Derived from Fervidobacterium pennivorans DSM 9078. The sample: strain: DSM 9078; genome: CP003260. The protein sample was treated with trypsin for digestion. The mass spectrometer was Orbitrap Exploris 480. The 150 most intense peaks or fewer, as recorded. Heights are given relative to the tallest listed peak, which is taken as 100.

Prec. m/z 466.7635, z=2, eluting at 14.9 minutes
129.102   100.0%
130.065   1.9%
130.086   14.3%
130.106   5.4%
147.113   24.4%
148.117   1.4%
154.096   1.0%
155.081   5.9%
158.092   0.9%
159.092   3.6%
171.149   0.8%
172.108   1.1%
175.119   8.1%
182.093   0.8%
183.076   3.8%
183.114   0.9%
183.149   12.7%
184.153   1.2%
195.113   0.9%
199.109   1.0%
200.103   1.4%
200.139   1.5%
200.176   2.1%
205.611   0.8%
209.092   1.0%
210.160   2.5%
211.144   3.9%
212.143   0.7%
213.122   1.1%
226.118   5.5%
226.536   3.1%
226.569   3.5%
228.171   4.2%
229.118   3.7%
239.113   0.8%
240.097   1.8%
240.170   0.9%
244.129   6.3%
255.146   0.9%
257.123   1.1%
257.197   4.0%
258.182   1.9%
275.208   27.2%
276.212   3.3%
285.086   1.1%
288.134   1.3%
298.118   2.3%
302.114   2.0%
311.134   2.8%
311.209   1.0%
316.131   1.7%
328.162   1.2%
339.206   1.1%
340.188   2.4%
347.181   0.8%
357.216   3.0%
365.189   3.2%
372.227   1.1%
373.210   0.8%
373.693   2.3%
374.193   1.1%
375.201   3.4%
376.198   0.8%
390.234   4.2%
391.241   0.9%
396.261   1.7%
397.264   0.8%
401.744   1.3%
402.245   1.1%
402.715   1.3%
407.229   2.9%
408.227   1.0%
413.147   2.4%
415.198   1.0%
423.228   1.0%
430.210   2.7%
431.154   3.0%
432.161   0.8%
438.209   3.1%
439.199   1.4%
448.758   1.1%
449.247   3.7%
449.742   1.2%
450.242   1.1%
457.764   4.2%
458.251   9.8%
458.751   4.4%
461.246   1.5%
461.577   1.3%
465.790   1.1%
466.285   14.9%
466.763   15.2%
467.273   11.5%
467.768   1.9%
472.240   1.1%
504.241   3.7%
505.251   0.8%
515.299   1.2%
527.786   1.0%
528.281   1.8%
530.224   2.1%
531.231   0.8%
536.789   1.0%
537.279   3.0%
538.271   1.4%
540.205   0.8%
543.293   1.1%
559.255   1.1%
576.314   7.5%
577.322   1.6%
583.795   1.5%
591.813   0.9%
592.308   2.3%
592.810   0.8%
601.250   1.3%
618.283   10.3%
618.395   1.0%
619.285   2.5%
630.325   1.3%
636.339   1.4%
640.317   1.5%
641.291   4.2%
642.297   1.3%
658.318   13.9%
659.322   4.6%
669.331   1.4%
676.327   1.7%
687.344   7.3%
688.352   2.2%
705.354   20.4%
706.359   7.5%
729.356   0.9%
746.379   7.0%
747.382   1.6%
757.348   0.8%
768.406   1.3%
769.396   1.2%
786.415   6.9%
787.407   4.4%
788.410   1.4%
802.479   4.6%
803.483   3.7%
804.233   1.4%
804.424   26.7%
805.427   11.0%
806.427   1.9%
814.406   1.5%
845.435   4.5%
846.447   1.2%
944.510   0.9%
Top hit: KVEWDKK
Confidence in the match: confident, 99%
Mods: none; Molecular formula: C43H69N11O12; Share of listed intensity explained: 65%; Bonds covered: 6 of 6; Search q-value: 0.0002; Protein match: ABC-type dipeptide/oligopeptide/nickel transport system, permease component (Ferpe_1460, H9UDD6)
Assigned peaks:
ion	m/z
y1-18	129.102
y1-17	130.086
y1-18 13C	130.106
y1	147.113
y1 13C	148.117
imm W	159.092
a2	200.176
b2-18	210.160
b2-17	211.144
b2	228.171
int. VE	229.118
int. DK	244.129
y2-18	257.197
y2-17	258.182
y2	275.208
y2 13C	276.212
int. EW-28	288.134
int. EW-18	298.118
int. WD	302.114
int. EW	316.131
b3-18	339.206
b3-17	340.188
b3	357.216
y3-18	372.227
y3-17	373.210
y3	390.234
y3 13C	391.241
y6^2+	402.715
int. EWD-18	413.147
int. VEW	415.198
int. WDK	430.210
int. EWD	431.154
int. EWD 13C	432.161
prec-17^2+	458.251
prec-17^2+ 13C	458.751
prec^2+	466.763
a4	515.299
int. VEWD	530.224
int. VEWD 13C	531.231
b4	543.293
int. EWDK	559.255
y4	576.314
y4 13C	577.322
a5	630.325
b5-17	641.291
b5-17 13C	642.297
b5	658.318
b5 13C	659.322
y5-18	687.344
y5-18 13C	688.352
y5	705.354
y5 13C	706.359
b6-18	768.406
b6	786.415
y6	804.424
y6 13C	805.427
y6 13C2	806.427